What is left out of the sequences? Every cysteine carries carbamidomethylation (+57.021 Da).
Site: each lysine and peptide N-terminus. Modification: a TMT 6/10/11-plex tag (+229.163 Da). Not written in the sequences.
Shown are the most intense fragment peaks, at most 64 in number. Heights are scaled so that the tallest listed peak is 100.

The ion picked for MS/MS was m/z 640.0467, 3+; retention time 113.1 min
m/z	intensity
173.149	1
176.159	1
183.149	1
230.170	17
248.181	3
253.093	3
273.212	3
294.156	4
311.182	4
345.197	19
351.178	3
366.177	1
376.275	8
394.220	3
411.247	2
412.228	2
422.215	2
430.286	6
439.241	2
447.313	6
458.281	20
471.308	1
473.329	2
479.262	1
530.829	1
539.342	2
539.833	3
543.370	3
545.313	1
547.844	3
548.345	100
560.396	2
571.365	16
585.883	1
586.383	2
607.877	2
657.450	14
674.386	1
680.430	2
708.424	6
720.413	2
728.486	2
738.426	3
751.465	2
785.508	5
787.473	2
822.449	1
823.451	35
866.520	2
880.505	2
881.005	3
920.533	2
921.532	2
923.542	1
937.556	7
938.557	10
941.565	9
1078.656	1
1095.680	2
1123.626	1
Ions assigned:
548.345 y9²⁺
823.451 b5
458.281 b2
345.197 b1
230.170 tag ion
571.365 b3
657.450 y4
376.275 y1
447.313 y2
430.286 a2
708.424 b4
785.508 y6
311.182 internal PGR
543.370 a3
539.833 y9-NH3²⁺
253.093 internal HD
1095.680 y9
787.473 y13²⁺
560.396 y3
728.486 y5
680.430 a4
439.241 internal PGRGA
412.228 b5²⁺
1078.656 y9-NH3
674.386 y11²⁺
366.177 internal IHD
479.262 internal IIHD
471.308 y7²⁺
Match: DIIHDPGRGAPLAK [confident]
Modified residues: only the fixed ones
Mass error: -1.0 ppm
Explained intensity: 77%
Backbone bonds with an ion: 12 of 13
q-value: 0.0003
Protein: Large ribosomal subunit protein uL2 (RPL8, P62917)
Position in protein: 47-60
Species: Homo sapiens
Stretches of unproven order: P6-G7

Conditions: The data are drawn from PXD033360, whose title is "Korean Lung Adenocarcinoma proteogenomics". Organism(s): Homo sapiens. Conditions of this sample: material: lung tissue; clinical group: never-smoker lung adenocarcinoma without EGFR or ALK alteration; extract: tryptic peptides, high-pH reversed-phase fraction, global proteome; fraction: 22. The digestion used trypsin. These are HCD spectra acquired on Q Exactive.